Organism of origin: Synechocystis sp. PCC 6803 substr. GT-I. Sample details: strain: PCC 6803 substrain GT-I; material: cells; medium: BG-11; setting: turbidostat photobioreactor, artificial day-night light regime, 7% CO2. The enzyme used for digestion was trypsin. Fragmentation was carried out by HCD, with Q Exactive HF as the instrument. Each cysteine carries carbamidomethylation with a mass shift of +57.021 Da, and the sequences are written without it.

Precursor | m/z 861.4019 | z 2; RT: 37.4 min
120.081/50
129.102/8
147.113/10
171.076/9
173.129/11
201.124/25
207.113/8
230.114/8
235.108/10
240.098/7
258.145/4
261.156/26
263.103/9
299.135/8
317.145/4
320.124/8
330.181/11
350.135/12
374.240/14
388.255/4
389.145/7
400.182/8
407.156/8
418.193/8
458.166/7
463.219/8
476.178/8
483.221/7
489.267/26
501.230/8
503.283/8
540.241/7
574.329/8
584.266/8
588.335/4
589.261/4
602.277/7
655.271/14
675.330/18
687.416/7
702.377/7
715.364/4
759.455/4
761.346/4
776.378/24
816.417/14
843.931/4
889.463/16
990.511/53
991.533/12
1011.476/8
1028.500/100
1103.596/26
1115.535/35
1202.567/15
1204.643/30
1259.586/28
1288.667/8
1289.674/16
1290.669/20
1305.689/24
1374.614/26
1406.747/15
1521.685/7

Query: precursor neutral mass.
From (m/z − 1.00728) × 2 we get 1720.789 Da.

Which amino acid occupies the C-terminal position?
K = lysine.

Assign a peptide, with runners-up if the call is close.
LSFDGSSPDNNVDINK, probability 99%

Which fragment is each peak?
y1 +K: 147.11
y2 +N: 261.16
y3 +I: 374.24
y4 +D: 489.27
y5 +V: 588.34
y6 +N: 702.38
y7 +N: 816.42
y9 +PD: 1028.50
y10 +S: 1115.54
y11 +S: 1202.57
y12 +G: 1259.59
y13 +D: 1374.61
y14 +F: 1521.69
y14^2+: 761.35
b2 +LS: 201.12
b4 +FD: 463.22
y1-18: 129.10
y9-17: 1011.48
b3-18: 330.18
b6-18: 589.26
a2: 173.13
internal-SF-28: 207.11
internal-SF: 235.11
internal-FD: 263.10
internal-FDG: 320.12
internal-SFD: 350.14
internal-SFDG: 407.16
internal-PDNNV: 540.24
internal-PDNNVD: 655.27
imm F: 120.08
Probable co-eluting peptide: STQTTTITLTGDDLQK (2+, m/z 861.94): b3 317.15, y3 388.26, b4 418.19, y4 503.28, y6 675.33, y7 776.38, y8 889.46, y9 990.51, y10 1103.60, y11 1204.64, y12 1305.69